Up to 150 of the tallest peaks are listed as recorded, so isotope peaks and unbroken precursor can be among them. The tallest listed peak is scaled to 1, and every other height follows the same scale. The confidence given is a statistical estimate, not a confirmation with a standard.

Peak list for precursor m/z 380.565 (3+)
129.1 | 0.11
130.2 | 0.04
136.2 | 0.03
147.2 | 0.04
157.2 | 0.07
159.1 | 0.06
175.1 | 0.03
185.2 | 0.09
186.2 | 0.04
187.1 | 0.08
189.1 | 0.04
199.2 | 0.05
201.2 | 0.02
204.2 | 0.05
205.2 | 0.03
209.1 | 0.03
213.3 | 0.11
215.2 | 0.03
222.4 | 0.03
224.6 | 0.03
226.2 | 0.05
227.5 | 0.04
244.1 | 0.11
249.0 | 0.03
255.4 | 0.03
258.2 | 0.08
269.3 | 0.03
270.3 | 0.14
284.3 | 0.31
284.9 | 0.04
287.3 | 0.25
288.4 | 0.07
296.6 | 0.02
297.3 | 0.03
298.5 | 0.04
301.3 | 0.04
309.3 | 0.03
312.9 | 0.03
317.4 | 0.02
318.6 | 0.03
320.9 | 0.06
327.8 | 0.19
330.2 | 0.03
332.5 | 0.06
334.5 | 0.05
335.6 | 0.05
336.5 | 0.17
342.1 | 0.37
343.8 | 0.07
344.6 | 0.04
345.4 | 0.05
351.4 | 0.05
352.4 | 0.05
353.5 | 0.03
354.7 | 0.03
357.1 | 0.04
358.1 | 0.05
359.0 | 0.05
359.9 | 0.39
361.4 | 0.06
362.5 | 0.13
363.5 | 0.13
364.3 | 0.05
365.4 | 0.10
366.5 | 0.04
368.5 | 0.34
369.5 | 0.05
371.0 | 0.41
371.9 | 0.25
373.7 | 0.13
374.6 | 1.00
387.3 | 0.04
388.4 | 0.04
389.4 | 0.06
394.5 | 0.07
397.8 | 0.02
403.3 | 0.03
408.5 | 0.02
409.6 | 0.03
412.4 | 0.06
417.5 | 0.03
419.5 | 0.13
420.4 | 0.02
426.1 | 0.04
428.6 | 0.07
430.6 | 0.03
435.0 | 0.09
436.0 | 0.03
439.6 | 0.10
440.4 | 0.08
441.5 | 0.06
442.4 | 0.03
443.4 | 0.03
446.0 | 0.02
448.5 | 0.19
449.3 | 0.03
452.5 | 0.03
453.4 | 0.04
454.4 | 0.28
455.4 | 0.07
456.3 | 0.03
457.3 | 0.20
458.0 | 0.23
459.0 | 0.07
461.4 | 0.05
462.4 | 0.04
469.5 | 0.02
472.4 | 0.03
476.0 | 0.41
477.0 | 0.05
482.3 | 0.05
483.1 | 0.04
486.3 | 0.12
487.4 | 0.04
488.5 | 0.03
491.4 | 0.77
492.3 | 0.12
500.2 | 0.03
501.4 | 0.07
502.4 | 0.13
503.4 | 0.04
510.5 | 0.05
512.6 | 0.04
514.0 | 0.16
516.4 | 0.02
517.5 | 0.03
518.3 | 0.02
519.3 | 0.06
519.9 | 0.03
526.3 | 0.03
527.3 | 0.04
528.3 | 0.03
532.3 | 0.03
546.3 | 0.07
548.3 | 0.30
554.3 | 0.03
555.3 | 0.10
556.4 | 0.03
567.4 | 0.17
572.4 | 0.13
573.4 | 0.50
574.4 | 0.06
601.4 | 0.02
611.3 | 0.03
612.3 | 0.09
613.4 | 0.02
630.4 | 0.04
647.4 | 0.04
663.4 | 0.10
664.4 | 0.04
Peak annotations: 147.2 y1+; 244.1 y2+; 486.3 y4+; 573.4 y5+; 287.3 y5++; 258.2 b2+; 454.4 b4+; 567.4 b5+; 284.3 b5++; 327.8 b6++; 129.1 y1-H2O+; 374.6 parent-H2O+++; 455.4 b4+ isotope; 487.4 y4+ isotope; 574.4 y5+ isotope
ID: TRPVISIEPK (firm)
Calculated mass: 1138.6710 Da
Intensity explained: 25%
Backbone bonds with an ion: 6 of 9
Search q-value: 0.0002
Observed mass: 1138.673 Da
Stretches of unproven order: T1-R2, P3-V4, I7-E8

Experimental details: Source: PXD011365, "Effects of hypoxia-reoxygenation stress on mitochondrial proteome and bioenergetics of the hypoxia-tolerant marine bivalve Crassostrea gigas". Derived from Magallana gigas. Sample details: material: gill mitochondria; extract: phosphoprotein-enriched mitochondrial proteins. Protein digestion was performed with trypsin. Low-resolution MS/MS; allow 0.5 m/z on fragment masses.